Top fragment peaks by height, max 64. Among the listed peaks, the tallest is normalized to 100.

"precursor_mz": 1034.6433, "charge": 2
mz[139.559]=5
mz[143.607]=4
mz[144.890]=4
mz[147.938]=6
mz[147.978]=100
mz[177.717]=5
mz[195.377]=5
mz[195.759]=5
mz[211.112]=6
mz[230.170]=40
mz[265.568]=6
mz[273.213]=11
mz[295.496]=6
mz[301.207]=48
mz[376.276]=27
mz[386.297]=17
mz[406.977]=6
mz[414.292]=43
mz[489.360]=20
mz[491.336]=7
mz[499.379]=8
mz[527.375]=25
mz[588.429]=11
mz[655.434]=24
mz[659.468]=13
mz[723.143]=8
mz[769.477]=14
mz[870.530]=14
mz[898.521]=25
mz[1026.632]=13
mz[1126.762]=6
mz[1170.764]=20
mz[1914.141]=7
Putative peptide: (+229.16)-AILQNEPLTTVAVLK(+229.16)
Probability correct: 99%
PTMs: a TMT 6/10/11-plex tag on the N-terminus and a TMT 6/10/11-plex tag on K15
Molecular formula: C89[13C]8H168N20[15N]2O26
Theoretical neutral mass: 2067.2709 Da
Precursor mass error: +0.5 ppm
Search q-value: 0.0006
Taxon: Canis lupus
Precursor neutral mass: 2067.272 Da
Order taken from the database: P7-V11
Peak annotations:
| m/z | ion |
|---|---|
| 376.276 | y1 |
| 489.360 | y2 |
| 588.429 | y3 |
| 659.468 | y4 |
| 1170.764 | y9 |
| 301.207 | b1 |
| 414.292 | b2 |
| 527.375 | b3 |
| 655.434 | b4 |
| 769.477 | b5 |
| 898.521 | b6 |
| 273.213 | a1 |
| 386.297 | a2 |
| 499.379 | a3 |
| 870.530 | a6 |
| 230.170 | whole tag |

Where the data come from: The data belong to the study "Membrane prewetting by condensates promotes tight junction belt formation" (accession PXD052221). The sample was taken from Canis lupus familiaris. Sample conditions: strain: MDCK-II. The digesting enzyme was trypsin. Acquisition instrument: Orbitrap Fusion Lumos.